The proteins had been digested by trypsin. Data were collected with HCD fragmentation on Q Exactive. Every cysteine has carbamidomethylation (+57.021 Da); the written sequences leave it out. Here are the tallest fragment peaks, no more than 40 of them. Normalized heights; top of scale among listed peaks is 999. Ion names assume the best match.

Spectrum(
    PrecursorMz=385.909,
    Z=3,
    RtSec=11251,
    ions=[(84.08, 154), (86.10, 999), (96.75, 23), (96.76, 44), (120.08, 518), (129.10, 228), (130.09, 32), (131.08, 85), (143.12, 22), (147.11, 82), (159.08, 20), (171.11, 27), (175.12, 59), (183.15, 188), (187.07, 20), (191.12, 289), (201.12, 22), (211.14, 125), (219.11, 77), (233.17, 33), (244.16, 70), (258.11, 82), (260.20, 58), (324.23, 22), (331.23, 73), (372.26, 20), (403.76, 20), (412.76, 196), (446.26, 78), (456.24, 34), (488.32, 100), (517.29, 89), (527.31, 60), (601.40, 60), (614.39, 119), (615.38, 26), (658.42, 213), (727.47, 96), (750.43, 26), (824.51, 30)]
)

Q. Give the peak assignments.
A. {"y1 +K": 147.11, "y2 +P": 244.16, "y3 +K": 372.26, "y5 +LE": 614.39, "y6 +L": 727.47, "y7²⁺ +P": 412.76, "b2 +AF": 219.11, "y1-H2O": 129.10, "y1-NH3": 130.09, "y7-H2O²⁺": 403.76, "a2": 191.12, "LP-CO internal": 183.15, "LP internal": 211.14, "LPL internal": 324.23, "immonium K-NH3": 84.08, "immonium L/I": 86.10, "immonium F": 120.08}

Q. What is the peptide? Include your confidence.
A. AFLPLLEKPK 99%

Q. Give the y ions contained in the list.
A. y1, y2, y3, y5, y6 and y7.

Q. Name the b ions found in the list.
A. b2.